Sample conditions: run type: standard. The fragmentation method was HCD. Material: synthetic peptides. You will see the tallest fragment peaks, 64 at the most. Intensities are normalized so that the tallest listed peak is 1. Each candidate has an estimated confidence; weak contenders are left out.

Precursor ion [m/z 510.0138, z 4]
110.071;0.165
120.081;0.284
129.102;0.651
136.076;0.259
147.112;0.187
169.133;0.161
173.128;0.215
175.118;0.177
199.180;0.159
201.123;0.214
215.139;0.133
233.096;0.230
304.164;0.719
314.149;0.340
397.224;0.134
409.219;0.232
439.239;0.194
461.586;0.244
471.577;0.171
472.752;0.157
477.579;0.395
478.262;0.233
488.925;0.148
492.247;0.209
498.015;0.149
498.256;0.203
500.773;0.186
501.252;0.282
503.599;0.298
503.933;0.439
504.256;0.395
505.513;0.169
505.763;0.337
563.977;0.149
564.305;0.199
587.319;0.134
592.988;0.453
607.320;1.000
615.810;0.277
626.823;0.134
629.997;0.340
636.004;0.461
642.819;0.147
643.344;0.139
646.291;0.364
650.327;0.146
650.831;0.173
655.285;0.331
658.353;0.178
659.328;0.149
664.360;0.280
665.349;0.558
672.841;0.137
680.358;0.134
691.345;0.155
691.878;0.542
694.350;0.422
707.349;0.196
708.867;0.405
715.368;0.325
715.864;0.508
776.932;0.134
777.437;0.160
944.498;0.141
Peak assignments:
m/z 175.118: y(1)
m/z 409.219: y(3)
m/z 607.320: y(5)
m/z 304.164: y(5)(2+)
m/z 694.350: y(6)
m/z 944.498: y(8)
m/z 472.752: y(8)(2+)
m/z 691.878: y(12)(2+)
m/z 461.586: y(12)(3+)
m/z 776.932: y(14)(2+)
m/z 563.977: y(15)(3+)
m/z 592.988: y(16)(3+)
m/z 636.004: y(17)(3+)
m/z 655.285: b(6)
m/z 615.810: b(11)(2+)
m/z 715.864: b(13)(2+)
m/z 477.579: b(13)(3+)
m/z 707.349: b(13)-NH3(2+)
m/z 233.096: a(2)
m/z 505.513: p-H2O(4+)
m/z 505.763: p-NH3(4+)
m/z 173.128: internal LS-CO
m/z 201.123: internal LS
m/z 110.071: imm(H)
m/z 136.076: imm(Y)
m/z 777.437: y(14)(2+) isotope
Candidates, best first:
#1 MESHGLPNKVHLSPTAYR [0.99]
Theoretical neutral mass: 2036.0262 Da | Precursor mass error: -0.0 ppm | Share of listed intensity explained: 48% | Bonds covered: 11 of 17